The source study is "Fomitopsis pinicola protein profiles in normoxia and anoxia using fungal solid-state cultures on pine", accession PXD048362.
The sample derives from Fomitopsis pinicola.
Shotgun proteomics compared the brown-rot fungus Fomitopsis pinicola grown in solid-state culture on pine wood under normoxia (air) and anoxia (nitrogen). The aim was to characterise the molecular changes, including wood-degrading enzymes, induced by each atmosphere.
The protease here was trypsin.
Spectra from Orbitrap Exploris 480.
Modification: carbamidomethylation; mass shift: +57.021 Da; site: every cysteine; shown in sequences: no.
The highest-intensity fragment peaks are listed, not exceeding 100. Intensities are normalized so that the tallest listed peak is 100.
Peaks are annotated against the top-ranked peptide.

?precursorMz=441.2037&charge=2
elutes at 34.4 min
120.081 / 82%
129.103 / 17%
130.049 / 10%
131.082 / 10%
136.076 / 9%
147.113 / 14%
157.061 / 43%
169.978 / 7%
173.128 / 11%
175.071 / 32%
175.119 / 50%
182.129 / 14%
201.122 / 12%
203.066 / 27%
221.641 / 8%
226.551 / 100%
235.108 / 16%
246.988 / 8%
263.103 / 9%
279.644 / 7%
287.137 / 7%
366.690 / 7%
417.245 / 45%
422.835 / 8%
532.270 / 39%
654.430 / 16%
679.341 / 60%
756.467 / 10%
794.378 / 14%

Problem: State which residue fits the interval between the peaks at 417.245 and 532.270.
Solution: A gap of 115.025 fits aspartate (D), residue mass 115.027.

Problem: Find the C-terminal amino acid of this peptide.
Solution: The residue is arginine (R).

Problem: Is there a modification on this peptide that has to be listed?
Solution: The answer is no.

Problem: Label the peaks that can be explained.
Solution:
  175.119 y1
  417.245 y3
  532.270 y4
  679.341 y5
  203.066 b2
  287.137 y2-NH3
  175.071 a2
  235.108 internal DF-CO
  263.103 internal DF
  120.081 imm. F

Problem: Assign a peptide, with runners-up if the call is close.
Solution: SDFDLER (almost certain, 99%)

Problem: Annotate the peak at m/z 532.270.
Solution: The peak at m/z 532.270 is assigned to y4, which represents the last 4 residues (DLER), charge 1+.

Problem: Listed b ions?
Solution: b2.

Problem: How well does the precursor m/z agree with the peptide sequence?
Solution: +0.2 ppm, based on a calculated m/z of 441.2036.

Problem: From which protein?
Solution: Piwi domain-containing protein (FOMPIDRAFT_1026829, S8EPA5, Fomitopsis schrenkii), residues 679 to 685 (other genes whose proteins hold it: 1).